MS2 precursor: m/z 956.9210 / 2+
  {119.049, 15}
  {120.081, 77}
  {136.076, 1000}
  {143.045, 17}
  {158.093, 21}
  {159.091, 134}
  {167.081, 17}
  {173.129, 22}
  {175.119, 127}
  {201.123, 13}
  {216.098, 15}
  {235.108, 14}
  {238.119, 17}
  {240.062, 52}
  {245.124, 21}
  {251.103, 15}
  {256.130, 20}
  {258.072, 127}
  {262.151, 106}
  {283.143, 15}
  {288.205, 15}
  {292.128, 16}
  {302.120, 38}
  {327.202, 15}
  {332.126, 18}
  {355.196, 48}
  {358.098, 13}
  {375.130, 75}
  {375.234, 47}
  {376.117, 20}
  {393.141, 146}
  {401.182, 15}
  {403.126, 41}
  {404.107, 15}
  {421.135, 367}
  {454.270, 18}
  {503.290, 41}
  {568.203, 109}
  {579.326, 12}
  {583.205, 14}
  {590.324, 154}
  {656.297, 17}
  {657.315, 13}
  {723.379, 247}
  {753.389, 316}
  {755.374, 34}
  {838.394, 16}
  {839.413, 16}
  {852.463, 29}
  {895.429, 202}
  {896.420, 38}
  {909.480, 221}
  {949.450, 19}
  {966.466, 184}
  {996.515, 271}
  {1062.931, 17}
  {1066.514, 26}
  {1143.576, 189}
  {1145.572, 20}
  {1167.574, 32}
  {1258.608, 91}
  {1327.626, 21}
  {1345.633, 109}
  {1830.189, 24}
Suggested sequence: (+27.99)-NDYFSDFSGVYSQISR
Match confidence: probable
Formula: C85H117N21O30 | Cleavages seen: 15 of 15
Explained peaks: 120.081 imm(F); 136.076 imm(Y); 143.045 b1; 158.093 y1-17; 173.129 internal IS-28; 175.119 y1; 201.123 internal IS; 216.098 internal SQ; 235.108 internal FS; 240.062 b2-18; 245.124 y2-17; 251.103 internal YS; 258.072 b2; 262.151 y2; 292.128 internal FSG; 375.234 y3; 393.141 a3; 403.126 b3-18; 404.107 b3-17; 421.135 b3; 503.290 y4; 568.203 b4; 590.324 y5; 753.389 y6; 852.463 y7; 909.480 y8; 996.515 y9; 1143.576 y10; 1258.608 y11; 1327.626 y12-18; 1345.633 y12

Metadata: Protein digestion was performed with trypsin. The data come from Q Exactive HF.